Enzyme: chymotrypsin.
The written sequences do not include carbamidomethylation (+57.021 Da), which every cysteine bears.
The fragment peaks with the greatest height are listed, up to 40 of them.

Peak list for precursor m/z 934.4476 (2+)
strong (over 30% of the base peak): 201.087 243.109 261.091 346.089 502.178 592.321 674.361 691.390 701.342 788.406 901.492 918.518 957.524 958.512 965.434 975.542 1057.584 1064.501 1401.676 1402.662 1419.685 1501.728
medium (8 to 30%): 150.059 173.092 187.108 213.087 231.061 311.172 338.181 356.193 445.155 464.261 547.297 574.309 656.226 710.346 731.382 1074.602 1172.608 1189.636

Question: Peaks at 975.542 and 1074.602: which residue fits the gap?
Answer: The difference is 99.060, which corresponds to valine (V), residue mass 99.068.

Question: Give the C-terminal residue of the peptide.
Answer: M (methionine).

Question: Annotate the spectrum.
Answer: 150.06 [y1] | 243.11 [b2] | 356.19 [b3] | 592.32 [b5] | 691.39 [b6] | 918.52 [b9] | 975.54 [b10] | 1074.60 [b11] | 1189.64 [b12] | 1419.69 [b14] | 710.35 [b14^2+] | 261.09 [y2-H2O] | 338.18 [b3-H2O] | 574.31 [b5-H2O] | 674.36 [b6-NH3] | 731.38 [b7-NH3] | 788.41 [b8-NH3] | 901.49 [b9-NH3] | 957.52 [b10-H2O] | 958.51 [b10-NH3] | 1057.58 [b11-NH3] | 1172.61 [b12-NH3] | 1401.68 [b14-H2O] | 1402.66 [b14-NH3] | 701.34 [b14-H2O^2+] | 1501.73 [b15-NH3] | 173.09 [int. AE-CO] | 201.09 [int. AE] | 231.06 [int. DD] | 346.09 [int. DDD] | 445.16 [int. VDDD] | 464.26 [int. NIVH]

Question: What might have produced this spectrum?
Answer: QNIVHVGGLGVDDDVAEM
Reliability: 0.99

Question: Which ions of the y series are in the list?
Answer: y1.

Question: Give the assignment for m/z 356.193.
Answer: It is b3 at m/z 356.193: the first 3 residues (QNI), charge 1+.

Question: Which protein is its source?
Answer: Putative UDP-glucuronosyltransferase ugt-46 (ugt-46, Q10941), residues 262 to 279.

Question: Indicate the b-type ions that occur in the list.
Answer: b2, b3, b5, b6, b9, b10, b11, b12 and b14.